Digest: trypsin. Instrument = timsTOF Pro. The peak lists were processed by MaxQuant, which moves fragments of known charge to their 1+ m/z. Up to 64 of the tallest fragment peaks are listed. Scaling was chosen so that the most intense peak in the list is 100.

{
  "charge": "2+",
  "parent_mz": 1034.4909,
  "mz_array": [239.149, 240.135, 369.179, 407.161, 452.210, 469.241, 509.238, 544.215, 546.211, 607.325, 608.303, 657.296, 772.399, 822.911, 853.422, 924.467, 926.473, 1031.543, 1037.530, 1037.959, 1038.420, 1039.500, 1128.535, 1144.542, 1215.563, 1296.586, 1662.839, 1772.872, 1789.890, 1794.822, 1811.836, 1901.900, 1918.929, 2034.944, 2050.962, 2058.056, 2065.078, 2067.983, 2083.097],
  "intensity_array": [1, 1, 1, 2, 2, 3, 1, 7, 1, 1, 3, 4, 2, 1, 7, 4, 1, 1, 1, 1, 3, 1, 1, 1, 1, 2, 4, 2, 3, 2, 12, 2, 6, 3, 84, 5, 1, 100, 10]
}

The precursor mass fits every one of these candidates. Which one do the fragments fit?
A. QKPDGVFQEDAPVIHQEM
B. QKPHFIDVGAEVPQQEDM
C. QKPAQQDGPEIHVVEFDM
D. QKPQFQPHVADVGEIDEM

Answer: A
Count the b and y ions that match: 14 for A, 2 for B, 4 for C and 3 for D.

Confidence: 99%
Fragment matches: {"239.149": "b2-H2O", "240.135": "b2-NH3", "369.179": "int PDGV", "407.161": "y3", "452.210": "b4-NH3", "469.241": "b4", "509.238": "b5-NH3", "544.215": "y4", "607.325": "b6-H2O", "608.303": "b6-NH3", "657.296": "y5", "772.399": "b7", "822.911": "b15-NH3++", "853.422": "y7", "924.467": "y8", "1039.500": "y9", "1144.542": "b10", "1215.563": "b11", "1296.586": "y11", "1772.872": "b16-NH3", "1789.890": "b16", "1794.822": "y16-NH3", "1811.836": "y16", "1901.900": "b17-NH3", "1918.929": "b17", "2067.983": "prec"}